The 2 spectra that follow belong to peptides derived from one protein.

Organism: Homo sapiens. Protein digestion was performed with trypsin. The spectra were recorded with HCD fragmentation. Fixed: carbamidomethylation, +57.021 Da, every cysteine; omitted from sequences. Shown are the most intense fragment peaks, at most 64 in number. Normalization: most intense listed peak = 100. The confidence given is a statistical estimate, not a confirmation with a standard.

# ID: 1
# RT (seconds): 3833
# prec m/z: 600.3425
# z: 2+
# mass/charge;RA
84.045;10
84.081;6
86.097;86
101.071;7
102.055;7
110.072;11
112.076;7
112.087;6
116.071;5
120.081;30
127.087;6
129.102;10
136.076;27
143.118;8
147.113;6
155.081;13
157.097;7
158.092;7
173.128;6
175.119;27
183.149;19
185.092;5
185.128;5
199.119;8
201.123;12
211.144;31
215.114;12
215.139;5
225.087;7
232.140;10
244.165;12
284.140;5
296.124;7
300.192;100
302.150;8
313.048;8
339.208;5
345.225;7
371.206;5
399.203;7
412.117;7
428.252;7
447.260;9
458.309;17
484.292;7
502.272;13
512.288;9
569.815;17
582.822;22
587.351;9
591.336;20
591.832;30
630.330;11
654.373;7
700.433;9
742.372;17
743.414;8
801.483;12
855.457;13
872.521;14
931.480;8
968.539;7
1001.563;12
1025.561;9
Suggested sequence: (+42.01)-REATLELLGR
Match confidence: 0.99
Ion assignments:
175.12: y1
232.14: y2
345.23: y3
458.31: y4
587.35: y5
700.43: y6
801.48: y7
872.52: y8
1001.56: y9
199.12: b1
742.37: b6
855.46: b7
968.54: b8
1025.56: b9
158.09: y1-NH3
215.11: y2-NH3
428.25: y8-NH3++
371.21: a3
591.34: parent-H2O++
591.83: parent-NH3++
84.05: immonium E-H2O
86.10: immonium L/I
102.06: immonium E
112.09: immonium R-NH3

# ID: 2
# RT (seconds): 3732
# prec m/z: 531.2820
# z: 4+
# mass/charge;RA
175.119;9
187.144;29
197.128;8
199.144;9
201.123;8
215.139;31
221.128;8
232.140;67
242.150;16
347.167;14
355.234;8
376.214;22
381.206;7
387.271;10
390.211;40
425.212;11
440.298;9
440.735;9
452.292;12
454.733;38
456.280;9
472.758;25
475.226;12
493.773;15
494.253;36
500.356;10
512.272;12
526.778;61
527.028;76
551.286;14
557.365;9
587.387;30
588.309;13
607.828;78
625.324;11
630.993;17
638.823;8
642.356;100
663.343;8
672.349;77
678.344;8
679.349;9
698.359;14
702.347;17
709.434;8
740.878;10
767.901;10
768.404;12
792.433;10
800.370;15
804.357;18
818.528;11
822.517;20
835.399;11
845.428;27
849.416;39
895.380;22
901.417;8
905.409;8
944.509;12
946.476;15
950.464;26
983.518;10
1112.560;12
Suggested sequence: RLGLSDHEIDRLELQN(+0.98)GR
Match confidence: 0.99
Ion assignments:
175.12: y1
232.14: y2
347.17: y3
475.23: y4
588.31: y5
493.77: y8++
551.29: y9++
607.83: y10++
672.35: y11++
740.88: y12++
494.25: y12+++
440.30: b4
642.36: b6
390.21: b7++
454.73: b8++
767.90: b13++
512.27: b13+++
630.99: b16+++
663.34: y11-H2O++
625.32: b6-NH3
381.21: b7-H2O++
526.78: parent-H2O++++
527.03: parent-NH3++++
201.12: int LS
242.15: int LQ
768.40: b13++ M+1

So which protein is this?
Tumor necrosis factor receptor superfamily member 1A (TNFRSF1A, P19438).

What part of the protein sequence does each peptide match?
RLGLSDHEIDRLELQNGR (377-394), REATLELLGR (414-423).

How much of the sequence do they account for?
28 of its 455 residues (6%).